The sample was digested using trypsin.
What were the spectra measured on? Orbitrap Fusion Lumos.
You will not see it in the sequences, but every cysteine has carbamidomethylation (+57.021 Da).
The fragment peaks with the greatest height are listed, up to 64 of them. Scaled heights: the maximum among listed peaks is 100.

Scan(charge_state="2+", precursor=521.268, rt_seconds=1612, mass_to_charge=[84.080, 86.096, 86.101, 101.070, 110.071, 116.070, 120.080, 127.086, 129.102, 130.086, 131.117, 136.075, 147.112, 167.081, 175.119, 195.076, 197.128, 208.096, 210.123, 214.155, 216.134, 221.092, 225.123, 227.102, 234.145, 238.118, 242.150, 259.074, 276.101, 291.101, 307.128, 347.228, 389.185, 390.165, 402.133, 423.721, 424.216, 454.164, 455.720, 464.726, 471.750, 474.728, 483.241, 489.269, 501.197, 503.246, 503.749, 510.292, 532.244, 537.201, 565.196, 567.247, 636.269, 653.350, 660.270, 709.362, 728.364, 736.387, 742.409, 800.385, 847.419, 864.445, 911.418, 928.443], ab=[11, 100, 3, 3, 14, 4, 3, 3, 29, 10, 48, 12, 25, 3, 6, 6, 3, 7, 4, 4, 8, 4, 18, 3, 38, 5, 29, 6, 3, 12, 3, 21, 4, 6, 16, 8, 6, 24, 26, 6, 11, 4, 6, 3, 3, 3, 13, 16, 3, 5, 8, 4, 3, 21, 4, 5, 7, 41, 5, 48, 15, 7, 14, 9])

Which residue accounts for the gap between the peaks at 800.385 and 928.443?
Observed 128.058, residue mass 128.059, matched to glutamine (Q).

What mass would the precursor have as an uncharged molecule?
The calculation (m/z − 1.00728) × 2 returns 1040.521 Da.

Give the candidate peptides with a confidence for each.
  LQM(ox)E(me)YLSK: 90%

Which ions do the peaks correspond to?
84.08 (immonium K-NH3); 86.10 (immonium L/I); 101.07 (immonium Q); 129.10 (y1-H2O); 130.09 (y1-NH3); 136.08 (immonium Y); 147.11 (y1); 214.16 (a2); 216.13 (y2-H2O); 225.12 (b2-NH3); 234.15 (y2); 242.15 (b2); 276.10 (int QM(ox)); 291.10 (int M(ox)E(me)); 307.13 (int E(me)Y); 347.23 (y3); 389.19 (b3); 454.16 (int M(ox)E(me)Y); 455.72 (y7-H2O²⁺); 464.73 (y7²⁺); 489.27 (parent-CH4SO²⁺); 510.29 (y4); 532.24 (b4); 567.25 (int M(ox)E(me)YL); 653.35 (y5); 736.39 (y6-CH4SO); 800.39 (y6); 864.45 (y7-CH4SO); 911.42 (y7-NH3); 928.44 (y7)

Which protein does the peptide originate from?
Tetratricopeptide repeat protein (CUC04_04770, A0A2G9IG65), residues 327 to 334; it is shared, with other genes numbering 9.